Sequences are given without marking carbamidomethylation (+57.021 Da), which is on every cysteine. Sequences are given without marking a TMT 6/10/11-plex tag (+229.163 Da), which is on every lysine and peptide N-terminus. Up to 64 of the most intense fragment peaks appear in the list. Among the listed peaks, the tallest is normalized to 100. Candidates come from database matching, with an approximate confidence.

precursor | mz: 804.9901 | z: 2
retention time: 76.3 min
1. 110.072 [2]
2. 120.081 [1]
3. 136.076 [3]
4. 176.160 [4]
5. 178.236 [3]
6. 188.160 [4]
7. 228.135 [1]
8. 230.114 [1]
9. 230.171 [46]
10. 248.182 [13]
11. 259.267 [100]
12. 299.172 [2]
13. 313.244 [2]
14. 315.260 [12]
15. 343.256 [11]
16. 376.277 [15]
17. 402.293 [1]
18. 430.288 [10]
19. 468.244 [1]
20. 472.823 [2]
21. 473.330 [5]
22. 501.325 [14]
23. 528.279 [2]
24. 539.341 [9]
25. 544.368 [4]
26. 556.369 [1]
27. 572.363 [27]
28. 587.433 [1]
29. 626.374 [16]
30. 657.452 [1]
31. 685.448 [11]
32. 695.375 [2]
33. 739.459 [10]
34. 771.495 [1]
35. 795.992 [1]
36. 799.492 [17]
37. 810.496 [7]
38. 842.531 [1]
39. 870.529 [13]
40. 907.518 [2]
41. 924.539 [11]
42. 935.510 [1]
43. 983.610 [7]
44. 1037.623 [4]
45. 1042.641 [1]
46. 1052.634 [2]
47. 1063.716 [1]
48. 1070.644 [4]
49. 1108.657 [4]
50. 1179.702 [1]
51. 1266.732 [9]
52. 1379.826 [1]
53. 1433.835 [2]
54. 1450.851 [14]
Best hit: ISAAINALSYK
Probability correct: 99%
Not ruled out: n/a
Modifications: only the fixed ones
Calculated monoisotopic mass: 1607.9652 Da
Error: +0.3 ppm
Cleavages seen: 10 of 10
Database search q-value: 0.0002
Source protein: Uncharacterized oxidoreductase YcsN (ycsN, P42972)
What each peak is: 376.277: y1 +K, 539.341: y2 +Y, 626.374: y3 +S, 739.459: y4 +L, 810.496: y5 +A, 924.539: y6 +N, 1037.623: y7 +I, 1108.657: y8 +A, 1179.702: y9 +A, 1266.732: y10 +S, 343.256: b1 +I, 430.288: b2 +S, 501.325: b3 +A, 572.363: b4 +A, 685.448: b5 +I, 799.492: b6 +N, 870.529: b7 +A, 983.610: b8 +L, 1070.644: b9 +S, 907.518: y6-NH3, 1052.634: b9-H2O, 315.260: a1, 402.293: a2, 473.330: a3, 544.368: a4, 657.452: a5, 771.495: a6, 842.531: a7, 795.992: p-H2O^2+, 228.135: internal IN, 230.114: internal SAA, 299.172: internal AIN, 136.076: imm Y, 230.171: cleaved tag

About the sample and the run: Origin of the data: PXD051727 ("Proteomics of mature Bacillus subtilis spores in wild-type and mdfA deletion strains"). Organism of origin: Bacillus subtilis PY79. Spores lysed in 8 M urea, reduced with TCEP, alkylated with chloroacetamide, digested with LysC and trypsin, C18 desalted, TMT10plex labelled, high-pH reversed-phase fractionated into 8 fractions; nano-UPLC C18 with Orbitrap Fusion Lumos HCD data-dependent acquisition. Experimental condition: strain: PY79; material: mature spores; extract: high pH reversed-phase peptide fraction; fraction: 8. Proteolysis was carried out with trypsin.